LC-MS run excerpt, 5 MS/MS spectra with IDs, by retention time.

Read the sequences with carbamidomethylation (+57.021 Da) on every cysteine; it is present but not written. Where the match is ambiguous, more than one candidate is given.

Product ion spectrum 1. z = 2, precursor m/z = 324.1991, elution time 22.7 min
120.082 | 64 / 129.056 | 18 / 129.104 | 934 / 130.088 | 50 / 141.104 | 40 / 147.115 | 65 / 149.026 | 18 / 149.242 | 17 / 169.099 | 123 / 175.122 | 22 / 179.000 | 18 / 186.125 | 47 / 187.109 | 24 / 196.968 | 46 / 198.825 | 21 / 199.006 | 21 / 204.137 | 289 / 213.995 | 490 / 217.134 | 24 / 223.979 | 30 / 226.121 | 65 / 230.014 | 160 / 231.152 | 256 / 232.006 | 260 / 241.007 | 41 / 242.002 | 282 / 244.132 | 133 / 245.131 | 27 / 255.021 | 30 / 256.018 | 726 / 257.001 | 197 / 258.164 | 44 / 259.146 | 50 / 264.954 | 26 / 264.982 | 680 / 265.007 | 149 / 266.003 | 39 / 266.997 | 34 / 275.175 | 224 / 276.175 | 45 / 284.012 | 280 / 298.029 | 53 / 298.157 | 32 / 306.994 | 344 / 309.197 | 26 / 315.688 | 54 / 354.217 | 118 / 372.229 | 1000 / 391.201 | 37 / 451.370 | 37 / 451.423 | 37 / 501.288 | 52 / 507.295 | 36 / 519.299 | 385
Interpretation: KFPAGK
Reliability: 0.99
Mods: none
Precursor mass error: +5.2 ppm
Protein's organism: Homo sapiens
Order not fixed by the main ion series: none
Annotation: imm F = 120.082 | y1-H2O = 129.104 | y1-NH3 = 130.088 | y1 = 147.115 | y2-H2O = 186.125 | y2-NH3 = 187.109 | y2 = 204.137 | internal-PAG = 226.121 | b2-H2O = 258.164 | b2-NH3 = 259.146 | y3 = 275.175 | b2 = 276.175 | prec-NH3(2+) = 315.688 | y4-H2O = 354.217 | y4 = 372.229 | b5 = 501.288 | y5 = 519.299

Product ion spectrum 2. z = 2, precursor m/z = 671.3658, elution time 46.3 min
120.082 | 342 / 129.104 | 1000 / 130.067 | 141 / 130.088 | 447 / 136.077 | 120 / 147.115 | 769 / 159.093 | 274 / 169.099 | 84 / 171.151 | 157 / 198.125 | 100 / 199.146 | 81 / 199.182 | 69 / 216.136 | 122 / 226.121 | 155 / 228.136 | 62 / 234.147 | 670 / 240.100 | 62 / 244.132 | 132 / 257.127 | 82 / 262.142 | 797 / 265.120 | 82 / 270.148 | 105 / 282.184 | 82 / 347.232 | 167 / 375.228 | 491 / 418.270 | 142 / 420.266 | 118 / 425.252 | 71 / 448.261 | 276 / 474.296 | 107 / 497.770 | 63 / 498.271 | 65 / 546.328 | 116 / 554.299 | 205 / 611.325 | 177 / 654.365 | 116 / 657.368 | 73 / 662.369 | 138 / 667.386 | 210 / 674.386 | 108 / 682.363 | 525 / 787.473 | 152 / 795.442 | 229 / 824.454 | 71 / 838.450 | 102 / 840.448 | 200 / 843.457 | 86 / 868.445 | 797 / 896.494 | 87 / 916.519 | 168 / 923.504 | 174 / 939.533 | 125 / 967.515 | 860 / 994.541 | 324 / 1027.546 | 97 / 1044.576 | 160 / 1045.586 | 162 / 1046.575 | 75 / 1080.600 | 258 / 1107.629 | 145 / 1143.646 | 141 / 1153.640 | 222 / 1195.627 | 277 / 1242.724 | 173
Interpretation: (+42.01)-GVVQELQQAISK
Reliability: 0.90
Mods: acetylation on the N-terminus
Precursor mass error: -9.6 ppm
Protein's organism: Homo sapiens
Order not fixed by the main ion series: none
Annotation: y1-H2O = 129.104 | y1-NH3 = 130.088 | y1 = 147.115 | y2-H2O = 216.136 | y2 = 234.147 | y3 = 347.232 | y4 = 418.270 | y5 = 546.328 | y6-NH3 = 657.368 | prec-H2O(2+) = 662.369 | y6 = 674.386 | y7 = 787.473 | y8 = 916.519 | y9-NH3 = 1027.546 | y9 = 1044.576 | y9 M+1 = 1045.586 | y10 = 1143.646 | y11 = 1242.724

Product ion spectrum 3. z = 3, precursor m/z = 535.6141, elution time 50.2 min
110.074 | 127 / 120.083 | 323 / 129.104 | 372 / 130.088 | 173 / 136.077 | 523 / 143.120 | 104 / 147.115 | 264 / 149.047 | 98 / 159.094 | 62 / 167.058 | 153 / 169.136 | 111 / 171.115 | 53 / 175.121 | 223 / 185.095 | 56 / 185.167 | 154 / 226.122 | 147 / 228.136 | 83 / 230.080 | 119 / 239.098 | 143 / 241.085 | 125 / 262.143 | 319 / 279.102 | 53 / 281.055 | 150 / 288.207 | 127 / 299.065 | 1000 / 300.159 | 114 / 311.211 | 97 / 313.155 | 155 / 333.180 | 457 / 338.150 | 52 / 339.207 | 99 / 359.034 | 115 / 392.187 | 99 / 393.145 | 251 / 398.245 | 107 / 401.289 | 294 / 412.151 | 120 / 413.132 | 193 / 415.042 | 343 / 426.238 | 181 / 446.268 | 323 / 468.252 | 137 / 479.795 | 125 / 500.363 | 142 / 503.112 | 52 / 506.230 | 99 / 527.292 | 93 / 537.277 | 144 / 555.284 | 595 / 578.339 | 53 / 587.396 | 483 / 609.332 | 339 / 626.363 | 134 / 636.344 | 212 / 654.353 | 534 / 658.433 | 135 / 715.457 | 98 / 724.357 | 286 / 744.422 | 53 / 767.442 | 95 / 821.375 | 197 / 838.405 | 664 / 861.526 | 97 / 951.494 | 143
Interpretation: SPAGLQ(+0.98)VLNDYLADK
Reliability: 0.99
Mods: deamidation on Q6
Precursor mass error: +6.9 ppm
Protein's organism: Homo sapiens
Order not fixed by the main ion series: S1-P2, A3-G4
Annotation: y1-H2O = 129.104 | y1-NH3 = 130.088 | imm Y = 136.077 | internal-GL-CO = 143.120 | y1 = 147.115 | internal-GL = 171.115 | b2 = 185.095 | internal-PAG = 226.122 | a3 = 228.136 | internal-ND = 230.080 | y2 = 262.143 | internal-DY = 279.102 | internal-GLQ(+0.98) = 300.159 | b4 = 313.155 | y3 = 333.180 | internal-PAGL = 339.207 | internal-DYL = 392.187 | internal-NDY = 393.145 | a5 = 398.245 | b5 = 426.238 | y4 = 446.268 | internal-PAGLQ(+0.98) = 468.252 | internal-LNDY = 506.230 | a6 = 527.292 | b6-H2O = 537.277 | b6 = 555.284 | y5 = 609.332 | a7 = 626.363 | b7-H2O = 636.344 | b7 = 654.353 | y6 = 724.357 | b8 = 767.442 | y7-NH3 = 821.375 | y7 = 838.405 | y8 = 951.494

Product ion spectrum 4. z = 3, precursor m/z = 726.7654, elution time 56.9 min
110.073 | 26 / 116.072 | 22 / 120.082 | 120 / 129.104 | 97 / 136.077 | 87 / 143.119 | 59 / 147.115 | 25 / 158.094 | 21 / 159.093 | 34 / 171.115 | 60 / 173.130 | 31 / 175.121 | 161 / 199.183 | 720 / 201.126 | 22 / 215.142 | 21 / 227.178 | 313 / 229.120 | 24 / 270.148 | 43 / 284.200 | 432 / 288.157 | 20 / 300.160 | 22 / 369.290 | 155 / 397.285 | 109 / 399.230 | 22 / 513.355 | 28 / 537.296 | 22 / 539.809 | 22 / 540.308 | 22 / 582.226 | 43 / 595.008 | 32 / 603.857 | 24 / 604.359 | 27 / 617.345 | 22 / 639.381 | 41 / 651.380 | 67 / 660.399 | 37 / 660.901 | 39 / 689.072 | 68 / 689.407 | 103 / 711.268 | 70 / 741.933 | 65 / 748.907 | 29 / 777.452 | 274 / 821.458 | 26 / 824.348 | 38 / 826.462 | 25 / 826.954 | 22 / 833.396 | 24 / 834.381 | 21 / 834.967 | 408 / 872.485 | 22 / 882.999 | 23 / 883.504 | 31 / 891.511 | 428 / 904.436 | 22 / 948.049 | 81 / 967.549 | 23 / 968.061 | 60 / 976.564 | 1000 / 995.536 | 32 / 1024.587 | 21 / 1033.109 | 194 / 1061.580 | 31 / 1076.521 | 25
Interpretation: ILGLLDAYLKTRTFLVGER
Reliability: 0.99
Mods: none
Precursor mass error: +7.9 ppm
Protein's organism: Homo sapiens
Order not fixed by the main ion series: T11-R12, T13-E18
Annotation: imm F = 120.082 | imm Y = 136.077 | internal-LG-CO = 143.119 | y1-NH3 = 158.094 | internal-LG = 171.115 | y1 = 175.121 | a2 = 199.183 | internal-LD-CO = 201.126 | b2 = 227.178 | internal-LD = 229.120 | b3 = 284.200 | internal-LDA = 300.160 | a4 = 369.290 | b4 = 397.285 | internal-GLLD = 399.230 | y9(2+) = 539.809 | y9(2+) M+1 = 540.308 | y10(2+) = 603.857 | y10(2+) M+1 = 604.359 | y17(3+) = 651.380 | y11(2+) = 660.399 | y11(2+) M+1 = 660.901 | y18(3+) = 689.072 | y18(3+) M+1 = 689.407 | y12(2+) = 741.933 | y13(2+) = 777.452 | y7 = 821.458 | y14(2+) = 834.967 | y15-NH3(2+) = 882.999 | y15-NH3(2+) M+1 = 883.504 | y15(2+) = 891.511 | y16(2+) = 948.049 | y17-H2O(2+) = 967.549 | y17(2+) = 976.564 | y18-NH3(2+) = 1024.587 | y18(2+) = 1033.109 | y9-NH3 = 1061.580

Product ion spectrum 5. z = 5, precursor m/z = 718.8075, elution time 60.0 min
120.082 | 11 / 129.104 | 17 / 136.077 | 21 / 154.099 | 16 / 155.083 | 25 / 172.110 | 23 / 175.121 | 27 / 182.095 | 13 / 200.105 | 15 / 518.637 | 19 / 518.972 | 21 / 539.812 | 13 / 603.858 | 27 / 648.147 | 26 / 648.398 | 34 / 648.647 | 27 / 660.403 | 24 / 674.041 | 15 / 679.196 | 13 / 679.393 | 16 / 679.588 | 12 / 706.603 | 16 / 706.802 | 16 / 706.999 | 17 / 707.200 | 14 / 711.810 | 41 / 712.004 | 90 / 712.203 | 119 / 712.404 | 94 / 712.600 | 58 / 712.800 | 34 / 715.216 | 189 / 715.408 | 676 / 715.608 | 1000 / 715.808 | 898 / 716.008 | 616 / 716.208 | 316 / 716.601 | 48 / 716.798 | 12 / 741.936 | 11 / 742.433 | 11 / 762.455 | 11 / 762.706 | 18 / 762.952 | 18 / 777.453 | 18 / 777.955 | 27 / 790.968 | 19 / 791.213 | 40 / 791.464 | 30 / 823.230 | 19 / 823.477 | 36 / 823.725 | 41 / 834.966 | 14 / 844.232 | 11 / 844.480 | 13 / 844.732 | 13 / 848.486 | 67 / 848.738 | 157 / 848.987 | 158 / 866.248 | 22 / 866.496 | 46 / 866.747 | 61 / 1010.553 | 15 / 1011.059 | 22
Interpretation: QATENAKEEVRRILGLLDAYLKTRTFLVGER
Reliability: 0.90
Mods: none
Precursor mass error: +7.5 ppm
Protein's organism: Homo sapiens
Order not fixed by the main ion series: Q1-A2, T3-L17, T23-E30
Annotation: imm F = 120.082 | imm Y = 136.077 | a2 = 172.110 | y1 = 175.121 | b2-H2O = 182.095 | b2 = 200.105 | y13(3+) = 518.637 | y13(3+) M+1 = 518.972 | y9(2+) = 539.812 | y10(2+) = 603.858 | y11(2+) = 660.403 | prec-NH3(5+) = 715.408 | prec-NH3(5+) M+1 = 715.608 | prec-NH3(5+) M+2 = 715.808 | prec-NH3(5+) M+3 = 716.008 | y12(2+) = 741.936 | y12(2+) M+1 = 742.433 | y13(2+) = 777.453 | y13(2+) M+1 = 777.955 | y14(2+) = 834.966 | b18-NH3(2+) = 1010.553 | b18-NH3(2+) M+1 = 1011.059

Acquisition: organism=Homo sapiens. For digestion, trypsin was used. The spectra were recorded with HCD fragmentation.